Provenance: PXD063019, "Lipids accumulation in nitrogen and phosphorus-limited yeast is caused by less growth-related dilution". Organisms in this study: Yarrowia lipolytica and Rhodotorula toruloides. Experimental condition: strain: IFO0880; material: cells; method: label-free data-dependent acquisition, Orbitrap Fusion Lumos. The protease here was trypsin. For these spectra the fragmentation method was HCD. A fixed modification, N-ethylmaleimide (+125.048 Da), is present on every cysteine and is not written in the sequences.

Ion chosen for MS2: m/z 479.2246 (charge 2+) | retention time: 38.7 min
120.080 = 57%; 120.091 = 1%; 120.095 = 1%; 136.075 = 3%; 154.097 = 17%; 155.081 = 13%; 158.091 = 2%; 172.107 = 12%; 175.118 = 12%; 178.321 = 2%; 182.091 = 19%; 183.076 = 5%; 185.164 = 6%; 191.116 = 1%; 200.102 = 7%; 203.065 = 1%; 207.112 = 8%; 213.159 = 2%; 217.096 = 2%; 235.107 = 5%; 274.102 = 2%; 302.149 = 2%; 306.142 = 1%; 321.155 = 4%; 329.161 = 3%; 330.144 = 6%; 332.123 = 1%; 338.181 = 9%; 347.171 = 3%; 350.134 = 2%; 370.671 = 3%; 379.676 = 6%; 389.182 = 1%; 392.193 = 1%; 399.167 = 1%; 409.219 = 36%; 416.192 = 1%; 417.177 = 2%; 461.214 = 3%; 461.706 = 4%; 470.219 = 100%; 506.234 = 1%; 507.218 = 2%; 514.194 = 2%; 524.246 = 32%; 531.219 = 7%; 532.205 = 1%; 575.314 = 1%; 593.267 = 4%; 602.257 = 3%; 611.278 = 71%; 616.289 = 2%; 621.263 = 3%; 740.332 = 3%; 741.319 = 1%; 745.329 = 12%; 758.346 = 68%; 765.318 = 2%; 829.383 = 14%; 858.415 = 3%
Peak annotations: precursor-H2O(2+) (470.219) | y5 (611.278) | y6 (758.346) | immonium F (120.080) | y3 (409.219) | y4 (524.246) | b2-H2O (182.091) | y7 (829.383) | y1 (175.118) | a2 (172.107) | y2 (338.181) | internal FS-CO (207.112) | b2 (200.102) | b5-H2O (531.219) | b3-NH3 (330.144) | y6(2+) (379.676) | b2-NH3 (183.076) | internal FS (235.107) | y5-H2O (593.267) | y2-NH3 (321.155) | y6-H2O(2+) (370.671) | b6-H2O (602.257) | b3 (347.171) | b3-H2O (329.161) | immonium Y (136.075) | y6-H2O (740.332) | b4-NH3 (417.177) | internal FSD (350.134) | y1-NH3 (158.091) | y4-NH3 (507.218) | b7-H2O (765.318) | internal FS-H2O (217.096) | internal SDA (274.102) | y5(2+) (306.142) | internal FSD-H2O (332.123) | b5-NH3 (532.205) | y3-NH3 (392.193) | b4-H2O (416.192) | y4-H2O (506.234) | y6-NH3 (741.319) | internal SD (203.065)
Call: QAFSDAYR
Match probability: 0.99
Competing matches: nothing close
Modified residues: none | Calculated mass: 956.4352 Da | Matched intensity: 87% | Backbone bonds with an ion: 7 of 7 | Neutral mass: 956.435 Da